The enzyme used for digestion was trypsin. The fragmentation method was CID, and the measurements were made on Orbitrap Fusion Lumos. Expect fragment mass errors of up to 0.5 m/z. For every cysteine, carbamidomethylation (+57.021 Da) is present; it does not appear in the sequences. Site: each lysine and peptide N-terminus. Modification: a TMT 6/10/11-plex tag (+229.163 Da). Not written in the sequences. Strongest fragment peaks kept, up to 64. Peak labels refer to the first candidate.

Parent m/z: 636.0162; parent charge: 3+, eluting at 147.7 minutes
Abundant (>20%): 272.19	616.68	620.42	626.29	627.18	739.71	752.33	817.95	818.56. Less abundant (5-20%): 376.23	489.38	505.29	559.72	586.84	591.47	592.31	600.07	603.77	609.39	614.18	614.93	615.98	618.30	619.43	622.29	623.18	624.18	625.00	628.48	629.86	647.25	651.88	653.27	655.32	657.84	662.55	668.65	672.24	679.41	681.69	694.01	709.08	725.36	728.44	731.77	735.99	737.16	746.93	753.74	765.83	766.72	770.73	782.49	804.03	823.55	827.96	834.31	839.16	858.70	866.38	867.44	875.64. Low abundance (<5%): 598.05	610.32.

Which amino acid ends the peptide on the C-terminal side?
Arginine, i.e. R.

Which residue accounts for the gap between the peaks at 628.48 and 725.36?
gap=96.88; residue=proline (P); residue mass=97.05

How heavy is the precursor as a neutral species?
The value is 1905.027 Da, the product of (m/z − 1.00728) and 3.

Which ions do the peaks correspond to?
817.95 -> b13++, 626.29 -> y12++, 272.19 -> y2, 753.74 -> b12++, 655.32 -> b3, 591.47 -> b8++, 725.36 -> y7, 628.48 -> y6

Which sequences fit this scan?
- YFDIAVSRPGLGEPR 98%

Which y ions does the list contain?
y2, y6, y7 and y12.

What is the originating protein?
RT1 class Ia, locus A1 (ENSRNOG00000069209, A0A8I5ZMP3), residues 109 to 123; number of other genes with the same peptide: 14.

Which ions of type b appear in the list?
b3, b8, b12 and b13.

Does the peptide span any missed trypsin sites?
Zero missed sites.